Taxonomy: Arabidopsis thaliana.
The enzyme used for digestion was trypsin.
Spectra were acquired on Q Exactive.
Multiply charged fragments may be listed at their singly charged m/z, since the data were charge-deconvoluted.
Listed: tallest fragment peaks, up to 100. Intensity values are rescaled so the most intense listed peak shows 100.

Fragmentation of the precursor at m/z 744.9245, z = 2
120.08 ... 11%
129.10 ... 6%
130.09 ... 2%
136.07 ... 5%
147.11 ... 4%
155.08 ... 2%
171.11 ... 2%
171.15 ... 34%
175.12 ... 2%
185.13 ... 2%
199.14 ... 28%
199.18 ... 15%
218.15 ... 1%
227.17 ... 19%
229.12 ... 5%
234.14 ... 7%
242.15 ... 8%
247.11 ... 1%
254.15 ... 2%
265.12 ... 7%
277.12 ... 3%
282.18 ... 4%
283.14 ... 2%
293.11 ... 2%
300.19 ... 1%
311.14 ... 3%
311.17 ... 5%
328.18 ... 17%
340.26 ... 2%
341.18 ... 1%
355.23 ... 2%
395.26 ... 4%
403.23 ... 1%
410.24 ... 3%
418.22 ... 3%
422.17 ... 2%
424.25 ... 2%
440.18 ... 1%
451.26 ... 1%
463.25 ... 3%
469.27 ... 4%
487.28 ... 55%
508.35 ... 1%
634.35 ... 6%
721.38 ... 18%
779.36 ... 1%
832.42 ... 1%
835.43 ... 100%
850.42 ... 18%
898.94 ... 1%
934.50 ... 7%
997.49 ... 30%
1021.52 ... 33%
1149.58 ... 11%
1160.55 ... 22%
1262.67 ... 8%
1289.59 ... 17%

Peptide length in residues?
A total of 13 residues.

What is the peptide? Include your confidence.
ILLQSVPGTELYR
Certainty: 0.99
Could also be: -

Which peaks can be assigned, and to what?
136.07 = immonium Y, 175.12 = y1, 199.18 = a2, 227.17 = b2, 254.15 = internal-VPG, 340.26 = b3, 341.18 = internal-SVPG, 355.23 = internal-LLQ, 418.22 = y7^2, 451.26 = y3, 835.43 = y7, 934.50 = y8, 1021.52 = y9, 1149.58 = y10, 1262.67 = y11

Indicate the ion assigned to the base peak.
m/z: 835.43 | Ion: y7 | Description: the last 7 residues (PGTELYR), charge 1+

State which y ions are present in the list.
y1, y3, y7, y8, y9, y10 and y11.